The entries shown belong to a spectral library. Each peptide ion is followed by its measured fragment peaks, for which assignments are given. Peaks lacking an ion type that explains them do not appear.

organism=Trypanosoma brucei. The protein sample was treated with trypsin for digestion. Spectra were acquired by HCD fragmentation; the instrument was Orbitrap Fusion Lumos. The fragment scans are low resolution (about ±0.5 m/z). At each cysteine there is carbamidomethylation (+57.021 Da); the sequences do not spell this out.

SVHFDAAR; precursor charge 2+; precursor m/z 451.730
m/z 110.2 intensiteit 100 H immonium
m/z 120.1 intensiteit 4 F immonium
m/z 157.1 intensiteit 6 y1-H2O+
m/z 158.1 intensiteit 19 y1-NH3+
m/z 159.1 intensiteit 73 a2+
m/z 170.1 intensiteit 25 b2-NH3+
m/z 175.2 intensiteit 34 y1+
m/z 187.1 intensiteit 12 b2+
m/z 229.1 intensiteit 6 y2-NH3+
m/z 300.2 intensiteit 6 y3-NH3+
m/z 306.2 intensiteit 19 b3-H2O+
m/z 317.2 intensiteit 47 y3+
m/z 324.2 intensiteit 14 b3+
m/z 358.9 intensiteit 78 y6++
m/z 415.2 intensiteit 5 y4-NH3+
m/z 432.3 intensiteit 37 y4+
m/z 433.2 intensiteit 10 y4+ isotope
m/z 471.2 intensiteit 4 b4+
m/z 562.3 intensiteit 4 y5-NH3+
m/z 579.3 intensiteit 86 y5+
m/z 580.3 intensiteit 30 y5+ isotope
m/z 699.3 intensiteit 4 y6-NH3+
m/z 716.4 intensiteit 30 y6+
Est. probability: 99%

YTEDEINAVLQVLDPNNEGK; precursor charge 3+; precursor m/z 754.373
m/z 204.1 intensiteit 5 y2+
m/z 237.2 intensiteit 7 a2+
m/z 265.1 intensiteit 7 b2+
m/z 433.4 intensiteit 9 b7++
m/z 447.2 intensiteit 9 y4+
m/z 509.2 intensiteit 7 b4+
m/z 543.3 intensiteit 8 y5-H2O+
m/z 561.2 intensiteit 9 y5+
m/z 638.2 intensiteit 11 b5+
m/z 639.2 intensiteit 6 b5+ isotope
m/z 641.4 intensiteit 15 y6-NH3+
m/z 642.4 intensiteit 6 y6-NH3+ isotope
m/z 658.4 intensiteit 100 y6+
m/z 659.3 intensiteit 29 y6+ isotope
m/z 733.3 intensiteit 6 b6-H2O+
m/z 751.4 intensiteit 7 b6+
m/z 773.4 intensiteit 34 y7+
m/z 774.4 intensiteit 11 y7+ isotope
m/z 865.4 intensiteit 8 b7+
m/z 886.5 intensiteit 31 y8+
m/z 887.5 intensiteit 15 y8+ isotope
m/z 918.4 intensiteit 7 b8-H2O+
m/z 919.4 intensiteit 7 b8-NH3+
m/z 936.5 intensiteit 19 b8+
m/z 937.4 intensiteit 10 b8+ isotope
m/z 985.5 intensiteit 20 y9+
m/z 986.5 intensiteit 7 y9+ isotope
m/z 1018.5 intensiteit 8 b9-NH3+
m/z 1035.5 intensiteit 15 b9+
m/z 1036.5 intensiteit 8 b9+ isotope
m/z 1096.6 intensiteit 10 y10-NH3+
m/z 1113.6 intensiteit 7 y10+
m/z 1226.7 intensiteit 8 y11+
m/z 1227.7 intensiteit 5 y11+ isotope
Est. probability: 99%